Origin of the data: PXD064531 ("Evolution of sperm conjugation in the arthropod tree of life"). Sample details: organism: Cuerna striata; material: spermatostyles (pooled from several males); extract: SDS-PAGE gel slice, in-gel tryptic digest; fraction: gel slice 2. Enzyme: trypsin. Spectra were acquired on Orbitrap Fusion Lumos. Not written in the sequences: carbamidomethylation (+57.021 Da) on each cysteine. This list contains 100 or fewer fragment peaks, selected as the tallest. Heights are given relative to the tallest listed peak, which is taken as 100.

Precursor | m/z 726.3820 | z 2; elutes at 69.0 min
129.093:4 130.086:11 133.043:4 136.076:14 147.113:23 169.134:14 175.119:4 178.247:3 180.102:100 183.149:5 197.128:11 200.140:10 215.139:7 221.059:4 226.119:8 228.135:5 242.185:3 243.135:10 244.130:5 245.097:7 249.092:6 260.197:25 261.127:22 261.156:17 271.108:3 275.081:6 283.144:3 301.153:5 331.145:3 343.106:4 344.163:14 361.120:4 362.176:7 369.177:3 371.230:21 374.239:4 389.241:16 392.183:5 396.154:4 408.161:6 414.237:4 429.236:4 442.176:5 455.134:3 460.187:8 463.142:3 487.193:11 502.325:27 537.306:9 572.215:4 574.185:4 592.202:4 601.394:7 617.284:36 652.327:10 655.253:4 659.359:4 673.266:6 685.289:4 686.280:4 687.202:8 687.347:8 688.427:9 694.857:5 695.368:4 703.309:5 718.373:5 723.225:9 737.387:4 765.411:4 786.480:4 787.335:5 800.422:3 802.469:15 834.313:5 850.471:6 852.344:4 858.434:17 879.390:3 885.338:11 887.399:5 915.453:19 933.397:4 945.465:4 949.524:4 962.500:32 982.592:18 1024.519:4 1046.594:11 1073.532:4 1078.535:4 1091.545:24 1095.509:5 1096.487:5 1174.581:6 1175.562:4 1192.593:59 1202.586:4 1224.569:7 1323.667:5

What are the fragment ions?
y1 at 147.113, b8 at 915.453, y2 at 261.156, Y immonium at 136.076, y1-NH3 at 130.086, y5 at 652.327, y4 at 537.306, b6 at 687.347, y10 at 1224.569, b10-NH3 at 1174.581, y11 at 1323.667, y2-NH3 at 244.130, b9 at 1078.535, y3 at 374.239, y8 at 1024.519, y6 at 765.411, a6 at 659.359, C(cam) immonium at 133.043, b7 at 800.422

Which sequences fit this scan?
KVEACVIDYLNK (99%)
Probable second peptide in the scan: LM[+15.9949]TECNSVIEIK (2+), giving y2 at 260.197, b2 at 261.127, b3 at 362.176, y3 at 389.241, y4 at 502.325, y5 at 601.394, y6 at 688.427, y7 at 802.469, y8 at 962.500, y9 at 1091.545, y10 at 1192.593